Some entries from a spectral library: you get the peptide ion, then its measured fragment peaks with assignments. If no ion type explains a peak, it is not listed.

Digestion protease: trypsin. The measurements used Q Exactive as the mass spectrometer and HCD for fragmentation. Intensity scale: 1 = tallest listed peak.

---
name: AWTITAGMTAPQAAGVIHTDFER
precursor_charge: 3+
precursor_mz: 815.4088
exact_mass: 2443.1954
moz: [175.119,187.144,215.139,226.119,258.125,341.159,359.171,720.865,756.388,804.363,806.907,807.407,863.429,900.938,917.445,936.459,986.982,1073.544,1144.577,1440.722]
relInt: [0.65,0.25,0.36,0.29,0.36,0.35,0.31,1.00,0.26,0.30,0.26,0.29,0.25,0.34,0.33,0.32,0.42,0.43,0.31,0.79]
ann: ["y1","internal TI-CO","internal TI","y3++","b2","b3-H2O","b3","y13++","y14++","y6","y15++","y15++ isotope","y16-H2O++","y17++","y7","y18++","y19++","y9","y10","y13"]
Estimated probability: 0.99